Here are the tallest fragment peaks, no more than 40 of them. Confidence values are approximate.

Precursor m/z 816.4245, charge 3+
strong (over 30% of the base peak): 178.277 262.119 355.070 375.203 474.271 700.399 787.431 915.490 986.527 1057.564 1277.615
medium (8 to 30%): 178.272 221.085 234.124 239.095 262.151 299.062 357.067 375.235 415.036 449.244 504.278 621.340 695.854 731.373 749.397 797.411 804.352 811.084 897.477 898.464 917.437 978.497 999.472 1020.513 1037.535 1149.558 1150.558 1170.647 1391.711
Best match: NFLVFQGDVEQIAAQSPVELSR
Confidence in the match: 99%
Other possibilities: n/a
PTMs: none
Calculated monoisotopic mass: 2446.2492 Da
Mass error: +1.0 ppm
Matched intensity: 74%
Residues whose order the peaks leave open: N1-F2, G7-V9, P17-V18, S21-R22
Peak labels:
mz,ion
262.151,y2
375.235,y3
504.278,y4
700.399,y6
787.431,y7
915.490,y8
986.527,y9
1057.564,y10
1170.647,y11
262.119,b2
375.203,b3
474.271,b4
621.340,b5
749.397,b6
1020.513,b9
1149.558,b10
1277.615,b11
897.477,y8-H2O
898.464,y8-NH3
449.244,y8-H2O++
978.497,y18-H2O++
234.124,a2
1150.558,b10 isotope

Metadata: Sampled organism(s): Saccharomyces cerevisiae. Crosslinking mass spectrometry of purified Saccharomyces cerevisiae cohesin mixed with the replication fork factors Tof1-Csm3 and Chl1, with or without Mrc1, was used to map direct protein contacts between replisome components and cohesin. Crosslinked peptides were enriched by size exclusion chromatography fractionation before LC-MS. Sample conditions: material: purified proteins (cohesin, Tof1-Csm3, Chl1); treatment: with Mrc1; extract: size exclusion chromatography crosslink enrichment; fraction: SEC fraction 7. The sample was digested using trypsin. The instrument in this experiment was Orbitrap Fusion Lumos.